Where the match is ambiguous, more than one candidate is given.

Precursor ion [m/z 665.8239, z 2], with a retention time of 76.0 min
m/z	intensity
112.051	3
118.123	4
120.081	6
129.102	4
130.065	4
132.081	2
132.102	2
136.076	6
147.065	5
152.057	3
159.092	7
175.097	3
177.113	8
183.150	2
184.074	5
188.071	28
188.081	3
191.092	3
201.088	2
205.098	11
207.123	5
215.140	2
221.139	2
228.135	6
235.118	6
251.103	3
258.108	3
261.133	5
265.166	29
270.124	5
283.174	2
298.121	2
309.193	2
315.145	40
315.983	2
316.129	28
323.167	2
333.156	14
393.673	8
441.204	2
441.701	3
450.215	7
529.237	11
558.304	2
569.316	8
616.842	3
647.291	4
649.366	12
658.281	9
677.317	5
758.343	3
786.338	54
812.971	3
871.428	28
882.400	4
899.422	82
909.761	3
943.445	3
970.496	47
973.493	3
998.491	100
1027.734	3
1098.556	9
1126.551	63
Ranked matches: {"REQDEQLVQW": "99%"}
Modifications: none; Calculated monoisotopic mass: 1329.6313 Da; Explained intensity: 72%; Bond coverage: 6 of 9; From protein: E3 ubiquitin-protein ligase HERC2 (HERC2, O95714); Observed mass: 1329.633 Da; Residues whose order the peaks leave open: R1-D4
Explained peaks: 159.092 -> W immonium | 205.098 -> y1 | 228.135 -> VQ internal | 258.108 -> EQ internal | 315.145 -> y2-H2O | 316.129 -> y2-NH3 | 333.156 -> y2 | 393.673 -> b6 2+ | 441.701 -> b7-NH3 2+ | 450.215 -> b7 2+ | 529.237 -> b4 | 658.281 -> b5 | 758.343 -> a6 | 786.338 -> b6 | 871.428 -> a7 | 882.400 -> b7-NH3 | 899.422 -> b7 | 970.496 -> a8 | 998.491 -> b8 | 1098.556 -> a9 | 1126.551 -> b9

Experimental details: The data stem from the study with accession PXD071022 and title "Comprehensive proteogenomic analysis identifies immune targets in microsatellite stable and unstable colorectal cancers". Material from Homo sapiens was analysed. Sample conditions: material: primary tumor tissue (sigmoid colon); clinical group: colon adenocarcinoma; extract: HLA class I peptides (W6/32 immunoprecipitation). Digestion: none; peptides measured without protease treatment. Instrument used: Orbitrap Ascend.